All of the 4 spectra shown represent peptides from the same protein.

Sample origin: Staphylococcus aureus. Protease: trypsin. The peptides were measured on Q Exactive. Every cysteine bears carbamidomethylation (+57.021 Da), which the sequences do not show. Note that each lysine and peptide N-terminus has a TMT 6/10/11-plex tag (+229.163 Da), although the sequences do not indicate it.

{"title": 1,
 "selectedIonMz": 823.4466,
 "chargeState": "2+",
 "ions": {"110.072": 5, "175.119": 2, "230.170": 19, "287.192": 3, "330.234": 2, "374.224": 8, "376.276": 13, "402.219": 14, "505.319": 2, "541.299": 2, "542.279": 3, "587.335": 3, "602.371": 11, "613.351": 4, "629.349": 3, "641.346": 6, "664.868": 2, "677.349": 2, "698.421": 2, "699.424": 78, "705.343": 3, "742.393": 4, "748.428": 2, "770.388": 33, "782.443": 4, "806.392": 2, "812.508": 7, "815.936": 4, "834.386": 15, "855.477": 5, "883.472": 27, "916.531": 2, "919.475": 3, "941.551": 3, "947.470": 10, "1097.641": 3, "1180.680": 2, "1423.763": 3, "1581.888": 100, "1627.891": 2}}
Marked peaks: 376.276 [y1] | 505.319 [y2] | 602.371 [y3] | 699.424 [y4] | 812.508 [y5] | 941.551 [y6] | 1097.641 [y8] | 287.192 [b1] | 402.219 [b2] | 705.343 [b5] | 834.386 [b6] | 947.470 [b7] | 1180.680 [y9-CH4SO] | 542.279 [b4-CH4SO] | 641.346 [b5-CH4SO] | 770.388 [b6-CH4SO] | 883.472 [b7-CH4SO] | 374.224 [a2] | 677.349 [a5] | 806.392 [a6] | 919.475 [a7] | 230.170 [whole tag]
Possible sequences:
- GDM(+15.99)GVEIPPEK - very strong

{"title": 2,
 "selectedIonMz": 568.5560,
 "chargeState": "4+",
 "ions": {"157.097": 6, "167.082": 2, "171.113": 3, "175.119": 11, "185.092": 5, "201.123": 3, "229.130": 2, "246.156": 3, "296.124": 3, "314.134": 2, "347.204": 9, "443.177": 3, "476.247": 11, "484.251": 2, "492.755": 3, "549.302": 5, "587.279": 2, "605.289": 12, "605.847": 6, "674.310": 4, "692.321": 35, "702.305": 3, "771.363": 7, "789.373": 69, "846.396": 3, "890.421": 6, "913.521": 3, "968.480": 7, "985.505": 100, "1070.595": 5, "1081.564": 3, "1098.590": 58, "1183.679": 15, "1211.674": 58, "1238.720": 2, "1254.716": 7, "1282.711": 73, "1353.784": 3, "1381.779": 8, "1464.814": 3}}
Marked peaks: 175.119 [y1] | 246.156 [y2] | 347.204 [y3] | 476.247 [y4] | 605.289 [y5] | 692.321 [y6] | 789.373 [y7] | 890.421 [y8] | 985.505 [b6] | 1098.590 [b7] | 1211.674 [b8] | 1282.711 [b9] | 1381.779 [b10] | 229.130 [y2-NH3] | 587.279 [y5-H2O] | 674.310 [y6-H2O] | 771.363 [y7-H2O] | 968.480 [b6-NH3] | 484.251 [b6-H2O++] | 1081.564 [b7-NH3] | 1464.814 [b11-H2O] | 1070.595 [a7] | 1183.679 [a8] | 1254.716 [a9] | 1353.784 [a10] | 157.097 [internal PS-CO] | 167.082 [internal PS-H2O] | 171.113 [internal AV] | 185.092 [internal PS] | 201.123 [internal VT] | 296.124 [internal PSE-H2O] | 314.134 [internal PSE] | 443.177 [internal PSEE]
Possible sequences:
- YRPHSDIIAVTPSEETAR - very strong

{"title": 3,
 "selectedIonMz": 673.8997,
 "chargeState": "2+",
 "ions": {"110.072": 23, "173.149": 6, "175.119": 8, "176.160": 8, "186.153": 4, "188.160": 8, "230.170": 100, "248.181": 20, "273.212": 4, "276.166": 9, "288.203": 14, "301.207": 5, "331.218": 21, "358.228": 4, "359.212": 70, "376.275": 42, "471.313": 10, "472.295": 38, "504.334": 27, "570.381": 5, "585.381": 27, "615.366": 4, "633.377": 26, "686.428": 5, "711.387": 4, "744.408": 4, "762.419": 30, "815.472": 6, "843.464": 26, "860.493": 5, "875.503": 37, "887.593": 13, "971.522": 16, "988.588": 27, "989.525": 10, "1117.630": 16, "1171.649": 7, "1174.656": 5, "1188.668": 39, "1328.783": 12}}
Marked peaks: 376.275 [y1] | 504.334 [y2] | 633.377 [y3] | 762.419 [y4] | 875.503 [y5] | 988.588 [y6] | 359.212 [b1] | 472.295 [b2] | 585.381 [b3] | 843.464 [b5] | 971.522 [b6] | 615.366 [y3-H2O] | 744.408 [y4-H2O] | 331.218 [a1] | 815.472 [a5] | 230.170 [whole tag]
Possible sequences:
- EILEEQK - very strong

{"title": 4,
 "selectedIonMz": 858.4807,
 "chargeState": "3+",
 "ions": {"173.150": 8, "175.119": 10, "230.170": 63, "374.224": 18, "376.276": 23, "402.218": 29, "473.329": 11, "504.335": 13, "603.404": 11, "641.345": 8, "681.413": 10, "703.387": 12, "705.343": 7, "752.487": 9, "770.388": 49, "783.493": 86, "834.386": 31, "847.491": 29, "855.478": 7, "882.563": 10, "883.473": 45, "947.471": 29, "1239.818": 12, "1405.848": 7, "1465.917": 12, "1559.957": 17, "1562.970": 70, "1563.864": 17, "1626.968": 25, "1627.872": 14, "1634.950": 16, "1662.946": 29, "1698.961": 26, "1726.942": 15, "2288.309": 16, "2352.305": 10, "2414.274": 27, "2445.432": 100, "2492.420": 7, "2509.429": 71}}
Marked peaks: 376.276 [y1] | 504.335 [y2] | 603.404 [y3] | 847.491 [y5] | 1626.968 [y10] | 402.218 [b2] | 705.343 [b5] | 834.386 [b6] | 947.471 [b7] | 1627.872 [b11] | 1726.942 [b12] | 783.493 [y5-CH4SO] | 882.563 [y6-CH4SO] | 1239.818 [y7-CH4SO] | 1465.917 [y9-CH4SO] | 1562.970 [y10-CH4SO] | 641.345 [b5-CH4SO] | 770.388 [b6-CH4SO] | 883.473 [b7-CH4SO] | 1662.946 [b12-CH4SO] | 374.224 [a2] | 681.413 [internal PPEK] | 230.170 [whole tag]
Possible sequences:
- GDM(+15.99)GVEIPPEKVPM(+15.99)VQK - very strong

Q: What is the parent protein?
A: Pyruvate kinase (pyk, Q99TG5).

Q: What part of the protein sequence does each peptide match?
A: EILEEQK (205-211), GDMGVEIPPEK (244-254), GDMGVEIPPEKVPMVQK (244-260), YRPHSDIIAVTPSEETAR (391-408).

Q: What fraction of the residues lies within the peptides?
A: 42 of 585 residues (7%).